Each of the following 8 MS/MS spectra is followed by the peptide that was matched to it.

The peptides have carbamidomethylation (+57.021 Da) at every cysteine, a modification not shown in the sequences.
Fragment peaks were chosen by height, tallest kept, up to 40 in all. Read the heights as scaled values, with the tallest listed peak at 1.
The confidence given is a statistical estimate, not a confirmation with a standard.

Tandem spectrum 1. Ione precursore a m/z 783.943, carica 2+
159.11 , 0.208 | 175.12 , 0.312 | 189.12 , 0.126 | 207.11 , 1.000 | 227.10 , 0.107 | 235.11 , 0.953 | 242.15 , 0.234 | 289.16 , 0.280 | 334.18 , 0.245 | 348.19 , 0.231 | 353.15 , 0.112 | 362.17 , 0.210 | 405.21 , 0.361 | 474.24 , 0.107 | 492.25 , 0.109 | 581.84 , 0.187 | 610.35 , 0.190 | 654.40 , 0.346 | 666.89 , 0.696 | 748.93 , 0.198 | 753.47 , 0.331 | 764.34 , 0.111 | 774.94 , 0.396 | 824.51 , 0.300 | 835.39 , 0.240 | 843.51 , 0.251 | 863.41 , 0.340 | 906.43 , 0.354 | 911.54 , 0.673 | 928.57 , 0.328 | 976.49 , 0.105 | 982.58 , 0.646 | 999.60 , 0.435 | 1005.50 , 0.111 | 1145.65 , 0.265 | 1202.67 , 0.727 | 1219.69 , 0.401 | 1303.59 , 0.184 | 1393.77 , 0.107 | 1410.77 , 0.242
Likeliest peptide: AYLGYASAVILRNR, 99%
Theoretical neutral mass: 1565.8678 Da
Observed mass: 1565.871 Da
Labelled peaks:
159.11 , 0.208 none | 175.12 , 0.312 y1 | 189.12 , 0.126 none | 207.11 , 1.000 a2 | 227.10 , 0.107 none | 235.11 , 0.953 b2 | 242.15 , 0.234 none | 289.16 , 0.280 y2 | 334.18 , 0.245 int YLG | 348.19 , 0.231 b3 | 353.15 , 0.112 none | 362.17 , 0.210 none | 405.21 , 0.361 b4 | 474.24 , 0.107 none | 492.25 , 0.109 none | 581.84 , 0.187 y10 2+ | 610.35 , 0.190 y11 2+ | 654.40 , 0.346 y5-NH3 | 666.89 , 0.696 y12 2+ | 748.93 , 0.198 none | 753.47 , 0.331 y6-NH3 | 764.34 , 0.111 none | 774.94 , 0.396 precursor-H2O 2+ | 824.51 , 0.300 y7-NH3 | 835.39 , 0.240 none | 843.51 , 0.251 none | 863.41 , 0.340 none | 906.43 , 0.354 none | 911.54 , 0.673 y8-NH3 | 928.57 , 0.328 y8 | 976.49 , 0.105 none | 982.58 , 0.646 y9-NH3 | 999.60 , 0.435 y9 | 1005.50 , 0.111 none | 1145.65 , 0.265 y10-NH3 | 1202.67 , 0.727 y11-NH3 | 1219.69 , 0.401 y11 | 1303.59 , 0.184 none | 1393.77 , 0.107 none | 1410.77 , 0.242 none

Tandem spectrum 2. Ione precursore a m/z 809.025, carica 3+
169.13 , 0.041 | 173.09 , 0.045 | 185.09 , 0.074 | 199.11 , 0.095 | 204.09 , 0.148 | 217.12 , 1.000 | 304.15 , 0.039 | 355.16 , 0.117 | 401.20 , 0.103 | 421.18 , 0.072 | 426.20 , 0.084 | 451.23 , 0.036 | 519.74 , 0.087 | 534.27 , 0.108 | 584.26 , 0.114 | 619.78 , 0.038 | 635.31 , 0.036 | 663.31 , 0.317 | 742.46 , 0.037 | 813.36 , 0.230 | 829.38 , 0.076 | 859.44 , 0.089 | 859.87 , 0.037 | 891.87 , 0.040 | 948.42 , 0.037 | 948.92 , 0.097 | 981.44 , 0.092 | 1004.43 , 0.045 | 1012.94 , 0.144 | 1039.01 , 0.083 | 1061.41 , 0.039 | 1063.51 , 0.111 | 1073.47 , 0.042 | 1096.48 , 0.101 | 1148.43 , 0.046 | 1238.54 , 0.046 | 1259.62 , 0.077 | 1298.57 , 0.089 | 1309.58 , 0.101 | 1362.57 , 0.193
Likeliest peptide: YPDM[Oxidation]HSSSASSPVPDHALEPSPT, 90%
Theoretical neutral mass: 2424.0540 Da
From protein: SEC24 homolog B, COPII coat complex component (Sec24b, Q80ZX0)
Observed mass: 2424.053 Da
Labelled peaks:
169.13 , 0.041 none | 173.09 , 0.045 none | 185.09 , 0.074 int SP | 199.11 , 0.095 y2-H2O | 204.09 , 0.148 none | 217.12 , 1.000 y2 | 304.15 , 0.039 y3 | 355.16 , 0.117 none | 401.20 , 0.103 y4 | 421.18 , 0.072 int PDHA | 426.20 , 0.084 none | 451.23 , 0.036 int HALE | 519.74 , 0.087 none | 534.27 , 0.108 int PDHAL | 584.26 , 0.114 none | 619.78 , 0.038 none | 635.31 , 0.036 none | 663.31 , 0.317 int PDHALE | 742.46 , 0.037 none | 813.36 , 0.230 none | 829.38 , 0.076 none | 859.44 , 0.089 none | 859.87 , 0.037 none | 891.87 , 0.040 b17 2+ | 948.42 , 0.037 b18 2+ | 948.92 , 0.097 none | 981.44 , 0.092 none | 1004.43 , 0.045 none | 1012.94 , 0.144 b19 2+ | 1039.01 , 0.083 none | 1061.41 , 0.039 b10-H2O | 1063.51 , 0.111 y10 | 1073.47 , 0.042 none | 1096.48 , 0.101 none | 1148.43 , 0.046 b11-H2O | 1238.54 , 0.046 none | 1259.62 , 0.077 y12 | 1298.57 , 0.089 b13-CH4SO | 1309.58 , 0.101 none | 1362.57 , 0.193 b13

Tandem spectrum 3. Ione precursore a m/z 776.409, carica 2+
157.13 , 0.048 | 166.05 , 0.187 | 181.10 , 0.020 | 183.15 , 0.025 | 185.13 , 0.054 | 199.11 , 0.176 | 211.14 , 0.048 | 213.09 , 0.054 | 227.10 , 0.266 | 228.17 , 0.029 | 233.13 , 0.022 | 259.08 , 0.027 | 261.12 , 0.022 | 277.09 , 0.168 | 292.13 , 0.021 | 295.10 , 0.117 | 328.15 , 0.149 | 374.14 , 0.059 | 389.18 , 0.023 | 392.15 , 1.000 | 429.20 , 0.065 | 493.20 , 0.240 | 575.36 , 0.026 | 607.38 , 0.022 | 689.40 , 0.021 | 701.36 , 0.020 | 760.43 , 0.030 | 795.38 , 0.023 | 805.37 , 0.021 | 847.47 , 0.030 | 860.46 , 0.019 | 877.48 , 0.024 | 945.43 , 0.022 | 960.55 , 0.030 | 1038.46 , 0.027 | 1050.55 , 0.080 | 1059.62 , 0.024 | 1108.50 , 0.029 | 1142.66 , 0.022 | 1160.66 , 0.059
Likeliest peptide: AIVKYNASLVTPEM[Oxidation], 99%
Theoretical neutral mass: 1550.8014 Da
From protein: Copper-transporting ATPase 1 (Atp7a, Q64430)
Observed mass: 1550.803 Da
Labelled peaks:
157.13 , 0.048 a2 | 166.05 , 0.187 y1 | 181.10 , 0.020 int TP-H2O | 183.15 , 0.025 none | 185.13 , 0.054 b2 | 199.11 , 0.176 int TP | 211.14 , 0.048 none | 213.09 , 0.054 none | 227.10 , 0.266 int PE | 228.17 , 0.029 int VK | 233.13 , 0.022 none | 259.08 , 0.027 none | 261.12 , 0.022 none | 277.09 , 0.168 y2-H2O | 292.13 , 0.021 none | 295.10 , 0.117 y2 | 328.15 , 0.149 y3-CH4SO | 374.14 , 0.059 y3-H2O | 389.18 , 0.023 none | 392.15 , 1.000 y3 | 429.20 , 0.065 y4-CH4SO | 493.20 , 0.240 y4 | 575.36 , 0.026 b5 | 607.38 , 0.022 none | 689.40 , 0.021 b6 | 701.36 , 0.020 none | 760.43 , 0.030 b7 | 795.38 , 0.023 none | 805.37 , 0.021 none | 847.47 , 0.030 b8 | 860.46 , 0.019 none | 877.48 , 0.024 none | 945.43 , 0.022 none | 960.55 , 0.030 b9 | 1038.46 , 0.027 none | 1050.55 , 0.080 none | 1059.62 , 0.024 b10 | 1108.50 , 0.029 none | 1142.66 , 0.022 b11-H2O | 1160.66 , 0.059 b11

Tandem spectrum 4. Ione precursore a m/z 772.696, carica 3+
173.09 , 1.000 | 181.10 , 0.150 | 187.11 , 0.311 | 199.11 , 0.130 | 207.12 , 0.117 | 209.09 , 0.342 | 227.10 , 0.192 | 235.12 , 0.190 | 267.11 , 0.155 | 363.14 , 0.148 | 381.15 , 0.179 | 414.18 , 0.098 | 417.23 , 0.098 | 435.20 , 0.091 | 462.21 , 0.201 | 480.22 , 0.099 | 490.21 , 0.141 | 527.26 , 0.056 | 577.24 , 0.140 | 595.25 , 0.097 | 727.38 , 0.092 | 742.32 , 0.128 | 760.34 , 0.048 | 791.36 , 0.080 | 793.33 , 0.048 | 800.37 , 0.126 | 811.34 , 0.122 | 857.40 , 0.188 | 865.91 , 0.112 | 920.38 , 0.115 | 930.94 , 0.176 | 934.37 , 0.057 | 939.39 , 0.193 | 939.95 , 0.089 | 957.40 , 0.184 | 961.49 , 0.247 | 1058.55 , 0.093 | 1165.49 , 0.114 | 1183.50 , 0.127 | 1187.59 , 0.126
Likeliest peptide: QDHVDFSQPEPHTVLFHEPG, 90%
Theoretical neutral mass: 2315.0607 Da
From protein: Semaphorin-7A (Sema7a, Q9QUR8)
Observed mass: 2315.066 Da
Labelled peaks:
173.09 , 1.000 y2 | 181.10 , 0.150 none | 187.11 , 0.311 none | 199.11 , 0.130 int PE-CO | 207.12 , 0.117 int PH-CO | 209.09 , 0.342 int PE-H2O | 227.10 , 0.192 int PE | 235.12 , 0.190 int PH | 267.11 , 0.155 int HE | 363.14 , 0.148 b3-H2O | 381.15 , 0.179 b3 | 414.18 , 0.098 int FHE | 417.23 , 0.098 none | 435.20 , 0.091 none | 462.21 , 0.201 b4-H2O | 480.22 , 0.099 b4 | 490.21 , 0.141 none | 527.26 , 0.056 int LFHE | 577.24 , 0.140 b5-H2O | 595.25 , 0.097 b5 | 727.38 , 0.092 none | 742.32 , 0.128 b6 | 760.34 , 0.048 none | 791.36 , 0.080 none | 793.33 , 0.048 none | 800.37 , 0.126 b14-H2O 2+ | 811.34 , 0.122 b7-H2O | 857.40 , 0.188 b15-NH3 2+ | 865.91 , 0.112 b15 2+ | 920.38 , 0.115 none | 930.94 , 0.176 b16-NH3 2+ | 934.37 , 0.057 none | 939.39 , 0.193 b8-H2O | 939.95 , 0.089 none | 957.40 , 0.184 b8 | 961.49 , 0.247 none | 1058.55 , 0.093 none | 1165.49 , 0.114 b10-H2O | 1183.50 , 0.127 b10 | 1187.59 , 0.126 none

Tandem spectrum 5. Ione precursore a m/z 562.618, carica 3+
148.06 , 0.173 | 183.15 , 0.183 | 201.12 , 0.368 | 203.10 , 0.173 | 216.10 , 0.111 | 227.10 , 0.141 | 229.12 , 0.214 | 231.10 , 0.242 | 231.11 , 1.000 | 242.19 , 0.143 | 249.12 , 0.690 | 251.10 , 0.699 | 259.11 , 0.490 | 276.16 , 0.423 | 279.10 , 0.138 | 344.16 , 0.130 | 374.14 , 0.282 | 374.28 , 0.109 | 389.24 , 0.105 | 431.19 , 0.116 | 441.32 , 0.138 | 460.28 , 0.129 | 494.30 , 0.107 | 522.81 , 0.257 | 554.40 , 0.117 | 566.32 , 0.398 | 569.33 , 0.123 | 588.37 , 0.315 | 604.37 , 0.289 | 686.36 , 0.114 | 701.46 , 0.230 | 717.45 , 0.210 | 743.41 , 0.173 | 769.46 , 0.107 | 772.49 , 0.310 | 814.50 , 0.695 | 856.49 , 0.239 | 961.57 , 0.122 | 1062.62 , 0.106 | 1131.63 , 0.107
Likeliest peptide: EFDYSGSQAIKALKE, 99%
Theoretical neutral mass: 1684.8308 Da
From protein: Multifunctional protein CAD (Cad, B2RQC6)
Observed mass: 1684.832 Da
Labelled peaks:
148.06 , 0.173 y1 | 183.15 , 0.183 none | 201.12 , 0.368 none | 203.10 , 0.173 none | 216.10 , 0.111 none | 227.10 , 0.141 none | 229.12 , 0.214 none | 231.10 , 0.242 none | 231.11 , 1.000 none | 242.19 , 0.143 none | 249.12 , 0.690 a2 | 251.10 , 0.699 none | 259.11 , 0.490 b2-H2O | 276.16 , 0.423 y2 | 279.10 , 0.138 none | 344.16 , 0.130 int GSQA | 374.14 , 0.282 b3-H2O | 374.28 , 0.109 none | 389.24 , 0.105 y3 | 431.19 , 0.116 none | 441.32 , 0.138 int KALK | 460.28 , 0.129 y4 | 494.30 , 0.107 y9 2+ | 522.81 , 0.257 y10 2+ | 554.40 , 0.117 none | 566.32 , 0.398 y11 2+ | 569.33 , 0.123 none | 588.37 , 0.315 y5 | 604.37 , 0.289 none | 686.36 , 0.114 none | 701.46 , 0.230 y6 | 717.45 , 0.210 none | 743.41 , 0.173 none | 769.46 , 0.107 none | 772.49 , 0.310 y7 | 814.50 , 0.695 none | 856.49 , 0.239 none | 961.57 , 0.122 none | 1062.62 , 0.106 none | 1131.63 , 0.107 y11

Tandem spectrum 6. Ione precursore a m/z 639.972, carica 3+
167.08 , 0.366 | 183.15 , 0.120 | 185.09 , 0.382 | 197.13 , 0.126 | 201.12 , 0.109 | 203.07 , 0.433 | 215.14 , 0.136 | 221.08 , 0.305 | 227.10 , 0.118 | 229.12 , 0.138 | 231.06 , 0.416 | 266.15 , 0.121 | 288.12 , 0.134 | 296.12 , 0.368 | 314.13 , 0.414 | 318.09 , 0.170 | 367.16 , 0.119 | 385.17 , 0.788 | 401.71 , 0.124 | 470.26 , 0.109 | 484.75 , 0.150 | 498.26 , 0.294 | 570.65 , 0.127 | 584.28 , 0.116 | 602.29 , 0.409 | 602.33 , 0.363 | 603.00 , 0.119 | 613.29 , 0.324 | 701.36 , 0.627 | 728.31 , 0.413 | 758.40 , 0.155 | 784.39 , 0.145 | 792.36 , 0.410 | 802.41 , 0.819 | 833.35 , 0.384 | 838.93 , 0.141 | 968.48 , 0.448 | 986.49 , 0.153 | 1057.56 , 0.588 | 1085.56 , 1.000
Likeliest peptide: ETRSQVTPSVPSEALDDS, 90%
Theoretical neutral mass: 1916.8963 Da
Observed mass: 1916.894 Da
Labelled peaks:
167.08 , 0.366 int PS-H2O | 183.15 , 0.120 none | 185.09 , 0.382 int PS | 197.13 , 0.126 int VP | 201.12 , 0.109 int VT | 203.07 , 0.433 y2-H2O | 215.14 , 0.136 none | 221.08 , 0.305 y2 | 227.10 , 0.118 none | 229.12 , 0.138 int LD | 231.06 , 0.416 int DD | 266.15 , 0.121 none | 288.12 , 0.134 int SEA | 296.12 , 0.368 int PSE-H2O | 314.13 , 0.414 int PSE | 318.09 , 0.170 y3-H2O | 367.16 , 0.119 none | 385.17 , 0.788 int PSEA | 401.71 , 0.124 b7 2+ | 470.26 , 0.109 none | 484.75 , 0.150 b9-H2O 2+ | 498.26 , 0.294 int PSEAL | 570.65 , 0.127 none | 584.28 , 0.116 b5-H2O | 602.29 , 0.409 b5 | 602.33 , 0.363 none | 603.00 , 0.119 none | 613.29 , 0.324 int PSEALD | 701.36 , 0.627 b6 | 728.31 , 0.413 none | 758.40 , 0.155 none | 784.39 , 0.145 b7-H2O | 792.36 , 0.410 none | 802.41 , 0.819 b7 | 833.35 , 0.384 y8 | 838.93 , 0.141 none | 968.48 , 0.448 b9-H2O | 986.49 , 0.153 b9 | 1057.56 , 0.588 a10 | 1085.56 , 1.000 b10

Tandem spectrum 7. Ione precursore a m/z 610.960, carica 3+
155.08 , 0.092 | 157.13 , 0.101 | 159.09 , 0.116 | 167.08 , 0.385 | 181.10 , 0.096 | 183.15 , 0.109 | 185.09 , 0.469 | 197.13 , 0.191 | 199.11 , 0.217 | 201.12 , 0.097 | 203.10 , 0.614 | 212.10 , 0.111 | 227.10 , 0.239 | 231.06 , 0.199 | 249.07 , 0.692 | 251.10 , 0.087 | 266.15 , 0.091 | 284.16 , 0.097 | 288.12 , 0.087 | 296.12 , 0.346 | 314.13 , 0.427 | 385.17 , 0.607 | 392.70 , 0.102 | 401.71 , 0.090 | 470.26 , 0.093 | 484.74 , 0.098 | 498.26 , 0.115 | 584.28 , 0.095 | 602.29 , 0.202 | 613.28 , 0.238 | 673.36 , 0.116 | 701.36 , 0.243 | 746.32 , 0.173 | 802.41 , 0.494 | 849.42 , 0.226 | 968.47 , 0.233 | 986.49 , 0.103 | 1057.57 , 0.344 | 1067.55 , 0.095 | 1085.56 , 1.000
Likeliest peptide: ETRSQVTPSVPSEALDD, 90%
Theoretical neutral mass: 1829.8643 Da
Observed mass: 1829.858 Da
Labelled peaks:
155.08 , 0.092 none | 157.13 , 0.101 none | 159.09 , 0.116 none | 167.08 , 0.385 int PS-H2O | 181.10 , 0.096 int TP-H2O | 183.15 , 0.109 none | 185.09 , 0.469 int PS | 197.13 , 0.191 int VP | 199.11 , 0.217 int TP | 201.12 , 0.097 int VT | 203.10 , 0.614 a2 | 212.10 , 0.111 none | 227.10 , 0.239 none | 231.06 , 0.199 y2-H2O | 249.07 , 0.692 y2 | 251.10 , 0.087 none | 266.15 , 0.091 int PSV-H2O | 284.16 , 0.097 int PSV | 288.12 , 0.087 int SEA | 296.12 , 0.346 int PSE-H2O | 314.13 , 0.427 int PSE | 385.17 , 0.607 int PSEA | 392.70 , 0.102 b7-H2O 2+ | 401.71 , 0.090 b7 2+ | 470.26 , 0.093 none | 484.74 , 0.098 b9-H2O 2+ | 498.26 , 0.115 int PSEAL | 584.28 , 0.095 b5-H2O | 602.29 , 0.202 b5 | 613.28 , 0.238 int PSEALD | 673.36 , 0.116 a6 | 701.36 , 0.243 b6 | 746.32 , 0.173 y7 | 802.41 , 0.494 b7 | 849.42 , 0.226 b16 2+ | 968.47 , 0.233 b9-H2O | 986.49 , 0.103 b9 | 1057.57 , 0.344 a10 | 1067.55 , 0.095 b10-H2O | 1085.56 , 1.000 b10

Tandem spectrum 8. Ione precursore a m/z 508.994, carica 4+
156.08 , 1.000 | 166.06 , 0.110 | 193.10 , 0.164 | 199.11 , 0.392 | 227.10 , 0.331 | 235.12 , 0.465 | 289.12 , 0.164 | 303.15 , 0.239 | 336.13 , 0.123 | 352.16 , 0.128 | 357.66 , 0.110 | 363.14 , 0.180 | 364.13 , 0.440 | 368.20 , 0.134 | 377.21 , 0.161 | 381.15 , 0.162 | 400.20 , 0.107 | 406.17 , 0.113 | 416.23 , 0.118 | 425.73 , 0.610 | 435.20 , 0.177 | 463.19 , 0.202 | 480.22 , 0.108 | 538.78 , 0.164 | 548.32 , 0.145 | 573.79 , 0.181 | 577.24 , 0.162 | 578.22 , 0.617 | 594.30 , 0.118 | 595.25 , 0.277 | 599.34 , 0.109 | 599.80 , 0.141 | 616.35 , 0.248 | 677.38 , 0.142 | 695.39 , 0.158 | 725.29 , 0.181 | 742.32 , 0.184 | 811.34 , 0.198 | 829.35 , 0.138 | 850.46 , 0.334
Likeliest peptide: QDHVDFSQPEPHTVLFH, 99%
Theoretical neutral mass: 2031.9439 Da
From protein: Semaphorin-7A (Sema7a, Q9QUR8)
Observed mass: 2031.947 Da
Labelled peaks:
156.08 , 1.000 y1 | 166.06 , 0.110 none | 193.10 , 0.164 none | 199.11 , 0.392 int PE-CO | 227.10 , 0.331 int PE | 235.12 , 0.465 int PH | 289.12 , 0.164 b5-H2O 2+ | 303.15 , 0.239 y2 | 336.13 , 0.123 none | 352.16 , 0.128 int DHV | 357.66 , 0.110 none | 363.14 , 0.180 b3-H2O | 364.13 , 0.440 b3-NH3 | 368.20 , 0.134 y6-H2O 2+ | 377.21 , 0.161 y6 2+ | 381.15 , 0.162 b3 | 400.20 , 0.107 none | 406.17 , 0.113 b7-H2O 2+ | 416.23 , 0.118 y3 | 425.73 , 0.610 y7 2+ | 435.20 , 0.177 none | 463.19 , 0.202 b4-NH3 | 480.22 , 0.108 b4 | 538.78 , 0.164 y9 2+ | 548.32 , 0.145 int PHTVL | 573.79 , 0.181 none | 577.24 , 0.162 b5-H2O | 578.22 , 0.617 b5-NH3 | 594.30 , 0.118 y10-NH3 2+ | 595.25 , 0.277 b5 | 599.34 , 0.109 none | 599.80 , 0.141 none | 616.35 , 0.248 y5 | 677.38 , 0.142 none | 695.39 , 0.158 int PHTVLF | 725.29 , 0.181 b6-NH3 | 742.32 , 0.184 b6 | 811.34 , 0.198 b7-H2O | 829.35 , 0.138 b7 | 850.46 , 0.334 y7

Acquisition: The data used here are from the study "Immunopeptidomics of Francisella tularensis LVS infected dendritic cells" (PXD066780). A protease was not used on the sample before the peptides were measured. Note that the instrument was Q Exactive.